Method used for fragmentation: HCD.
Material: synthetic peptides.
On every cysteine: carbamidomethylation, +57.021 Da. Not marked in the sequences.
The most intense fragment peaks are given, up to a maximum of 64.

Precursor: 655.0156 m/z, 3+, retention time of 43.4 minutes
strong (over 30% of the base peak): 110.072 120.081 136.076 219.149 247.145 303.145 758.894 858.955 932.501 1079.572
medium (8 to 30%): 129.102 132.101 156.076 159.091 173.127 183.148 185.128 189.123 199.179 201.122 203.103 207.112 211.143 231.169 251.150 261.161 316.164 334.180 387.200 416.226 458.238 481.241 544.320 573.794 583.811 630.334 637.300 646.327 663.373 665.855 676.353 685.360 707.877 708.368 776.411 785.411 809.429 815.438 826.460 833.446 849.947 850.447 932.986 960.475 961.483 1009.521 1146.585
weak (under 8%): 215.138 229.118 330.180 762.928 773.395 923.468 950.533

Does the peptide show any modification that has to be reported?
No, nothing to report.

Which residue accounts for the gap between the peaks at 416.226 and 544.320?
The peaks are 128.094 apart, matching lysine (K) with residue mass 128.095.

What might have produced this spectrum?
VFSLWALHAEHQKIHF
P(correct): 0.99
Close rivals: none in contention

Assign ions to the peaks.
immonium H 110.072, immonium F 120.081, immonium W 159.091, internal SL-CO 173.127, internal AL 185.128, internal SL 201.122, a2 219.149, b2 247.145, internal LH 251.150, y2 303.145, b3-H2O 316.164, b3 334.180, internal SLW 387.200, y3 416.226, internal SLWA 458.238, y4 544.320, y9 2+ 573.794, y10 2+ 630.334, b11 2+ 646.327, y11 2+ 665.855, y12 2+ 758.894, y6 809.429, y13 2+ 815.438, y14-H2O 2+ 849.947, y14-NH3 2+ 850.447, y14 2+ 858.955, y15-H2O 2+ 923.468, y15 2+ 932.501, y8 1009.521, y9 1146.585